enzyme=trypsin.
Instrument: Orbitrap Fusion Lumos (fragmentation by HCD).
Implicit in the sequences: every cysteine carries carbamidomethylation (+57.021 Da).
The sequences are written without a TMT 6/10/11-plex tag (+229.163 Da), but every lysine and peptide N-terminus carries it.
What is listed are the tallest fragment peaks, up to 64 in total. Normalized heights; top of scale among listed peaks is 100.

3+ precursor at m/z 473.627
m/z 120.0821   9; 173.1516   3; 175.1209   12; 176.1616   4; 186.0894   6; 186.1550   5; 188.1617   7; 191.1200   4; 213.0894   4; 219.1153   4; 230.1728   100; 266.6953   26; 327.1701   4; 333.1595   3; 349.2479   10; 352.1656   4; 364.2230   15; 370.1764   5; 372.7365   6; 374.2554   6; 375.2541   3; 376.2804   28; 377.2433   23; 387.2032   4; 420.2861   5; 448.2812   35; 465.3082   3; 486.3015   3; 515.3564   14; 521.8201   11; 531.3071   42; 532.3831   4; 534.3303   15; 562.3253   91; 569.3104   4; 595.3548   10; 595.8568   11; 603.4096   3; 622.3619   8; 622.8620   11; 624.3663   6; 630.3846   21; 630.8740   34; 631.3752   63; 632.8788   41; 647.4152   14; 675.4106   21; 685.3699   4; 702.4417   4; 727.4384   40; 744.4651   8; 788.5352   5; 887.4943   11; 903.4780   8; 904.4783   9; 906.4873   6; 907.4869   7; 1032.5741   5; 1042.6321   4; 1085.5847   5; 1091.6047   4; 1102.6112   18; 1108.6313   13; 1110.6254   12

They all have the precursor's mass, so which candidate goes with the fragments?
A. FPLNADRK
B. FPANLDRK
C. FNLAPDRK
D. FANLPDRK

FANLPDRK, choice D.

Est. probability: 99%
Assignments:
| m/z | ion |
|---|---|
| 230.17 | tag ion |
| 562.33 | b3 |
| 727.44 | y4-NH3 |
| 448.28 | b2 |
| 376.28 | y1 |
| 266.70 | y2(2+) |
| 377.24 | b1 |
| 630.38 | y3-NH3 |
| 675.41 | b4 |
| 534.33 | a3 |
| 364.22 | y4-NH3(2+) |
| 515.36 | y2-NH3 |
| 647.42 | y3 |
| 887.49 | b6 |
| 521.82 | y7(2+) |
| 349.25 | a1 |
| 120.08 | imm(F) |
| 744.47 | y4 |
| 186.09 | int(AN) |
| 372.74 | y4(2+) |
| 420.29 | a2 |
| 532.38 | y2 |
| 213.09 | int(PD) |
| 1042.63 | y7 |
| 486.30 | y6(2+) |